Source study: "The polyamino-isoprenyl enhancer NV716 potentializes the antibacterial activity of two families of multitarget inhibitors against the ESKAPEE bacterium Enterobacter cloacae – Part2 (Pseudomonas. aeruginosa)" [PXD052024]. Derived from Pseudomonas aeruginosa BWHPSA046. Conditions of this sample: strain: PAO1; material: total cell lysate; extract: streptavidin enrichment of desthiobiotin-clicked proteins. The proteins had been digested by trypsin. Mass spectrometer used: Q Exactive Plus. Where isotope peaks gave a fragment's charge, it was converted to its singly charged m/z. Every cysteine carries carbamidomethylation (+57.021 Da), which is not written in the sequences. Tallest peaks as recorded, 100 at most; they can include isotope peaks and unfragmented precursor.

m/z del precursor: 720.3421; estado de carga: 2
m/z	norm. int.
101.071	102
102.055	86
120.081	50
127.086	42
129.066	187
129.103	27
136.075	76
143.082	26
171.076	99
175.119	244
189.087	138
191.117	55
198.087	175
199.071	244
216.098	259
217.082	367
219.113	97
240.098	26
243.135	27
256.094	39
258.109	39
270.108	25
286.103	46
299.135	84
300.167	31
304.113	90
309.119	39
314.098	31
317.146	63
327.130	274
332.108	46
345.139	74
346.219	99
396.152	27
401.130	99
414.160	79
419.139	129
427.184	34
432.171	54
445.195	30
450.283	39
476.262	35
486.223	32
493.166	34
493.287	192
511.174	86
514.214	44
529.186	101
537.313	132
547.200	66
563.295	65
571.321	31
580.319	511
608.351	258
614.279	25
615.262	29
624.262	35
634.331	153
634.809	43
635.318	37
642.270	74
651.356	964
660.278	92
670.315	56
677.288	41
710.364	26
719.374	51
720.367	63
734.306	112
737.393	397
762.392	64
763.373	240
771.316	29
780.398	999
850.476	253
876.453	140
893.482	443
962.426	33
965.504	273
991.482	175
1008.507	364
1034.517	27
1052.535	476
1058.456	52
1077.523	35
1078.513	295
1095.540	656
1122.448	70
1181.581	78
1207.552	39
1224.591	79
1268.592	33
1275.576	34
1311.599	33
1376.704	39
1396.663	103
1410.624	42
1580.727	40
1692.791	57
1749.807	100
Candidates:
#1 GASESDLEASFK[+43.0058]R 0.90
Molecular formula: C59H94N18O24 | Matched intensity: 68% | Observed mass: 1438.670 Da
Labelled peaks:
* 175.119 = y(1)
* 346.219 = y(2)
* 493.287 = y(3)
* 580.319 = y(4)
* 651.356 = y(5)
* 780.398 = y(6)
* 893.482 = y(7)
* 1008.507 = y(8)
* 1095.540 = y(9)
* 1224.591 = y(10)
* 129.066 = b(2)
* 216.098 = b(3)
* 345.139 = b(4)
* 432.171 = b(5)
* 547.200 = b(6)
* 660.278 = b(7)
* 476.262 = y(3)-NH3
* 563.295 = y(4)-NH3
* 634.331 = y(5)-NH3
* 762.392 = y(6)-H2O
* 763.373 = y(6)-NH3
* 876.453 = y(7)-NH3
* 991.482 = y(8)-NH3
* 1077.523 = y(9)-H2O
* 1078.513 = y(9)-NH3
* 1207.552 = y(10)-NH3
* 198.087 = b(3)-H2O
* 327.130 = b(4)-H2O
* 414.160 = b(5)-H2O
* 529.186 = b(6)-H2O
* 642.270 = b(7)-H2O
* 771.316 = b(8)-H2O
* 101.071 = a(2)
* 317.146 = a(4)
* 189.087 = int SE-CO
* 199.071 = int SE-H2O
* 217.082 = int SE
* 243.135 = int LE
* 286.103 = int SES-H2O
* 304.113 = int SES
* 314.098 = int ESD-H2O
* 332.108 = int ESD
* 419.139 = int SESD
* 445.195 = int ESDL
* 102.055 = imm E
* 120.081 = imm F